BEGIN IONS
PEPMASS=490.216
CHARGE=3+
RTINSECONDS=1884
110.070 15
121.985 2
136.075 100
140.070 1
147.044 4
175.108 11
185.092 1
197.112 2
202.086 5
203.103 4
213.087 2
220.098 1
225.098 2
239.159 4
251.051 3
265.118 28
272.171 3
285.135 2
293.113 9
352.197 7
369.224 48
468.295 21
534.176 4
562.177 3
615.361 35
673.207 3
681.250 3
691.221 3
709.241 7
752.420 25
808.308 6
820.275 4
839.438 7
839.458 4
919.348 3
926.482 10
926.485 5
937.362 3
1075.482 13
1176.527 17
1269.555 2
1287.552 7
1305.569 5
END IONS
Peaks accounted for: 272.171 is y(2) +PR | 369.224 is y(3) +P | 468.295 is y(4) +V | 615.361 is y(5) +F | 752.420 is y(6) +H | 839.458 is y(7) +S | 926.485 is y(8) +S | 1075.482 is y(9) +C(+45.99) | 1176.527 is y(10) +T | 1305.569 is y(11) +E | 293.113 is b(2) +YE | 352.197 is y(3)-NH3 | 1287.552 is y(11)-H2O | 265.118 is a(2) | 225.098 is int(SH) | 251.051 is int(TC(+45.99)) | 285.135 is int(HF) | 110.070 is H immonium | 136.075 is Y immonium
Peptide matches:
1. YETC(+45.99)SSHFVPPR (near certain, 99%)
Chemical formula: C64H93N17O19S2; Theoretical neutral mass: 1467.6275 Da; Share of listed intensity explained: 79%; Bond coverage: 10 of 11; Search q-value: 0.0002; Neutral mass: 1467.626 Da; Order taken from the database: P11-R12

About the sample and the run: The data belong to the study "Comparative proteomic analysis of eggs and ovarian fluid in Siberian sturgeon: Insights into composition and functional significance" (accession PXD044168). The sample was sourced from Acipenser baerii. Cleaved with trypsin. Run on Orbitrap Exploris 480.